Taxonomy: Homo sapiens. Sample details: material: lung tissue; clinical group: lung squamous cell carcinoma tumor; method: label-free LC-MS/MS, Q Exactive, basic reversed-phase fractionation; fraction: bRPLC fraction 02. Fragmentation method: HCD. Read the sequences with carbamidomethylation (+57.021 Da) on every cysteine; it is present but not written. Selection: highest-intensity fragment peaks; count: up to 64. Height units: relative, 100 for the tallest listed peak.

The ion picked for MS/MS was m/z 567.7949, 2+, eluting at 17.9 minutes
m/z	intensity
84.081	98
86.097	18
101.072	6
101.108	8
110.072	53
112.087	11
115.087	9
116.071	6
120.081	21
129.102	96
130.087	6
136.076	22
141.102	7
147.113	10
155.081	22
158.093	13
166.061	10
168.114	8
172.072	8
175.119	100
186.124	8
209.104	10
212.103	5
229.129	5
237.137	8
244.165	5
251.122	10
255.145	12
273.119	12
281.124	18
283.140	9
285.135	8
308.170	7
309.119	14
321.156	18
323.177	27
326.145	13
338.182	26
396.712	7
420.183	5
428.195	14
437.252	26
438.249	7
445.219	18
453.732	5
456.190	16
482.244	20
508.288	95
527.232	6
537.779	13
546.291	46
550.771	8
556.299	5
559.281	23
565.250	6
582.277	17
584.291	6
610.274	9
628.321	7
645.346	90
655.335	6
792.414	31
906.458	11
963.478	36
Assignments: 175.119 y1 +R, 338.182 y2 +Y, 437.252 y3 +V, 508.288 y4 +A, 645.346 y5 +H, 323.177 y5++, 792.414 y6 +F, 396.712 y6++, 906.458 y7 +N, 453.732 y7++, 963.478 y8 +G, 482.244 y8++, 229.129 b2 +(+43.01)-KG, 158.093 y1-NH3, 321.156 y2-NH3, 628.321 y5-NH3, 445.219 y7-NH3++, 212.103 b2-NH3, 326.145 b3-NH3, 610.274 b5-NH3, 559.281 parent-NH3++, 172.072 internal GN, 209.104 internal HA, 285.135 internal FH, 308.170 internal HAV, 84.081 imm K-NH3, 101.108 imm K, 110.072 imm H, 112.087 imm R-NH3, 120.081 imm F, 136.076 imm Y
Proposed peptide: (+43.01)-KGNFHAVYR
Estimated probability: 99%
Chemical formula: C51H75N17O13 | Error: +2.0 ppm | Share of listed intensity explained: 65% | Cleavages seen: 8 of 8 | Taxon: Homo sapiens | Neutral mass: 1133.575 Da